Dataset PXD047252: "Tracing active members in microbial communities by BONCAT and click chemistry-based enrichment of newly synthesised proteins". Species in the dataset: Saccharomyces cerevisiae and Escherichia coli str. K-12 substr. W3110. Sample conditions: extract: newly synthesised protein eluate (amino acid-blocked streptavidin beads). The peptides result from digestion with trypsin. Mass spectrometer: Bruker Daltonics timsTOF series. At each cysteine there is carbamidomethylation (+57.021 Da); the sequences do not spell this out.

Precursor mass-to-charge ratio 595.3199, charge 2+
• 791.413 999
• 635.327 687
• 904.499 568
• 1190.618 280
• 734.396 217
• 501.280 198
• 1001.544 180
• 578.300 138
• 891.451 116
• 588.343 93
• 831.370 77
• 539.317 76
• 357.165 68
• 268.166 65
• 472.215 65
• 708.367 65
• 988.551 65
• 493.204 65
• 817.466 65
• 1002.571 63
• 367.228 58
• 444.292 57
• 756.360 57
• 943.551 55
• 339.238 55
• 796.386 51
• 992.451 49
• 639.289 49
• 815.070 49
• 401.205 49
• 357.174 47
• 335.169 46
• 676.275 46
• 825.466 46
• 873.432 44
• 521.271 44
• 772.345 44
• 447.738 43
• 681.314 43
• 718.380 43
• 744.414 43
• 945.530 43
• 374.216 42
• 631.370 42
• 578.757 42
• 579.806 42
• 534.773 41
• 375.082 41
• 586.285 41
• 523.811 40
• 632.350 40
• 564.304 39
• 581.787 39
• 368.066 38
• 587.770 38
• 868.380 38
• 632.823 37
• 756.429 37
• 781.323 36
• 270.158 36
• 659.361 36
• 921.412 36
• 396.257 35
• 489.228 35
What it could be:
1. STPLGVGGFGAAR, 99%
PTMs: none
Theoretical neutral mass: 1188.6251 Da
Explained intensity: 52%
Cleavages seen: 8 of 12
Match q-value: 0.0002
Source protein: 3-oxoacyl-[acyl-carrier-protein] synthase 2 (fabF, P0AAI7)
Protein's organism: Escherichia coli
Specificity: one end was not made by the enzyme
Residues the ladder does not order: S1-T2, G8-F9, A11-R13
Peaks accounted for:
268.166	internal-PLG
374.216	y4
501.280	y11²⁺
578.300	y6
635.327	y7
734.396	y8
791.413	y9
873.432	b10
904.499	y10
1001.544	y11